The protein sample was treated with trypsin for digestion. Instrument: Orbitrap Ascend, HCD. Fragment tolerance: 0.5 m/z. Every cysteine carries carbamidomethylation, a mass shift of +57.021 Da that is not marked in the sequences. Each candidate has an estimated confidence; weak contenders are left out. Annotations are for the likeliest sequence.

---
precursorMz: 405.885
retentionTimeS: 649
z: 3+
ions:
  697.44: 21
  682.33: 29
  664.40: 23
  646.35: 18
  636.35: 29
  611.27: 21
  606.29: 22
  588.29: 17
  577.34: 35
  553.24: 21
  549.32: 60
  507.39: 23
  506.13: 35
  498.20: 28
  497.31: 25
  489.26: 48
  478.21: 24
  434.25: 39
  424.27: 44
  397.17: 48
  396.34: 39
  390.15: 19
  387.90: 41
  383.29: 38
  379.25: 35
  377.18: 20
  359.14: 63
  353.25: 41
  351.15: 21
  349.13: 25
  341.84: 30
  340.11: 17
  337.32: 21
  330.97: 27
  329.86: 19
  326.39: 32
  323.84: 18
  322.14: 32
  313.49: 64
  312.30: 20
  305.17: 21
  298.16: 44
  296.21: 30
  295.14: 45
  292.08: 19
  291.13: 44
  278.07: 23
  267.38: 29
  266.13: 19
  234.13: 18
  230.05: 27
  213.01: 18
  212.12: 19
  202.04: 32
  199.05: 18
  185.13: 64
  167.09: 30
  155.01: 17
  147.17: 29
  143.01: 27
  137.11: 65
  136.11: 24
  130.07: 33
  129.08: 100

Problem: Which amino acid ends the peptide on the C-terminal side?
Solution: R (arginine).

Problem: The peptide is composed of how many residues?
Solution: Length: 9 residues.

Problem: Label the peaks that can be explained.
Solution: 185.13 = y1 | 298.16 = y2 | 434.25 = y3 | 549.32 = y4 | 397.17 = y6^2 | 295.14 = b2 | 424.27 = b3 | 553.24 = b4 | 167.09 = y1-H2O | 507.39 = b8-H2O^2

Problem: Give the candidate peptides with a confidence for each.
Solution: R(+10)QEENDK(+8)LR(+10)
Probability: 0.99